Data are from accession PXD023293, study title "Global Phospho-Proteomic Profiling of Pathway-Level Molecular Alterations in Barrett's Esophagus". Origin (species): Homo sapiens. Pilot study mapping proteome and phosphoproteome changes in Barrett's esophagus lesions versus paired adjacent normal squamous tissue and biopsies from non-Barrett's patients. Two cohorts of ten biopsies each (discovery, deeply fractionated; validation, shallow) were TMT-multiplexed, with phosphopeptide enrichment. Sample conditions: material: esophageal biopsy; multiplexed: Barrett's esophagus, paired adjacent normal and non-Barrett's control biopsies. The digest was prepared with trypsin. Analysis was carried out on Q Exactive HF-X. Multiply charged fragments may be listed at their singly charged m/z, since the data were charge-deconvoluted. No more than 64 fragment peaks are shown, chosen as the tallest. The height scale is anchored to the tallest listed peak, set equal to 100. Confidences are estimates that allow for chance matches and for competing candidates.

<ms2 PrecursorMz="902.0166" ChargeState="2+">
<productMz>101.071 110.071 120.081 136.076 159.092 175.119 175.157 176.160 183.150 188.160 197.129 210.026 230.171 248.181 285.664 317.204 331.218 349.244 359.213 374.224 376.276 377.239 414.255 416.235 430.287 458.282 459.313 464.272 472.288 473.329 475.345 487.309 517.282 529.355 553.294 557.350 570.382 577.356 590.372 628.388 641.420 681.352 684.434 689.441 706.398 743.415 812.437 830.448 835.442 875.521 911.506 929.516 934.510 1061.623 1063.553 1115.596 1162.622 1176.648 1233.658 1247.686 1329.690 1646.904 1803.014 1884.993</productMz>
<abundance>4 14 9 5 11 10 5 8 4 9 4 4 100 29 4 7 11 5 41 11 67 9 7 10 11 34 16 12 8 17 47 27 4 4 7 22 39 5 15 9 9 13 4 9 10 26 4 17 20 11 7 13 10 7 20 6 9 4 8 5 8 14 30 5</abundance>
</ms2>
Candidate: (+229.16)-FSIEEVEVAPPK(+229.16) (0.99)
Mods: a TMT 6/10/11-plex tag on the N-terminus and a TMT 6/10/11-plex tag on K12; Molecular formula: C78[13C]8H137N15[15N]2O24; Monoisotopic mass: 1802.0231 Da; Intensity explained: 37%; Cleavages seen: 11 of 11; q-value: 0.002; Termini: one end was not made by the enzyme
Peak annotations: 120.081 -> immonium F; 230.171 -> intact tag; 349.244 -> a1; 376.276 -> y1; 377.239 -> b1; 464.272 -> b2; 473.329 -> y2; 570.382 -> y3; 577.356 -> b3; 641.420 -> y4; 706.398 -> b4; 835.442 -> b5; 934.510 -> b6; 1063.553 -> b7; 1162.622 -> b8; 1233.658 -> b9